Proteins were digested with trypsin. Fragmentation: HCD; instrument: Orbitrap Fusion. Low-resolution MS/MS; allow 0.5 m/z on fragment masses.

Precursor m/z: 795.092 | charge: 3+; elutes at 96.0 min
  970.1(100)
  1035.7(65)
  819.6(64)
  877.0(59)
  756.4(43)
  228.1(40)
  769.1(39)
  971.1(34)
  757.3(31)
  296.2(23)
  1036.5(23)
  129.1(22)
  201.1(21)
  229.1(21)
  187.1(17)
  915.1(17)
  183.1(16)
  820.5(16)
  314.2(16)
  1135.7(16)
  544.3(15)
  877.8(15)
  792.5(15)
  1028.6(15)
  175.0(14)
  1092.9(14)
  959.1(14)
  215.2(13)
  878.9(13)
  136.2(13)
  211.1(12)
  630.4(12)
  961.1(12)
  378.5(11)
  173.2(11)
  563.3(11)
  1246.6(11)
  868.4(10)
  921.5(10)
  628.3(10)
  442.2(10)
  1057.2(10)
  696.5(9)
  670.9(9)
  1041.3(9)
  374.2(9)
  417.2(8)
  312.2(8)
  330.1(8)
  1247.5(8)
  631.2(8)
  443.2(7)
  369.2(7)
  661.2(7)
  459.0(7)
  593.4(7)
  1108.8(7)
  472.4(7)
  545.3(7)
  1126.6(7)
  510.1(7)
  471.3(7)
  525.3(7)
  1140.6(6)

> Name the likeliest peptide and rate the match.
LSIMWDTPWQPIRESAALLR
Reliability: almost certain
Runners-up: none

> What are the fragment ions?
y1 (175.0); y4 (472.4); y6 (630.4); y9 (1028.6); y10²⁺ (563.3); y13²⁺ (769.1); y14²⁺ (819.6); y15²⁺ (877.0); y16²⁺ (970.1); y17²⁺ (1035.7); y19²⁺ (1135.7); b2 (201.1); b3 (314.2); y5-H2O (525.3); y16-H2O²⁺ (961.1); y19-H2O²⁺ (1126.6); b2-H2O (183.1); b3-H2O (296.2); a2 (173.2); a4 (417.2)

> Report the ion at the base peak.
The peak at m/z 970.1 is y16²⁺: the last 16 residues (WDTPWQPIRESAALLR), charge 2+.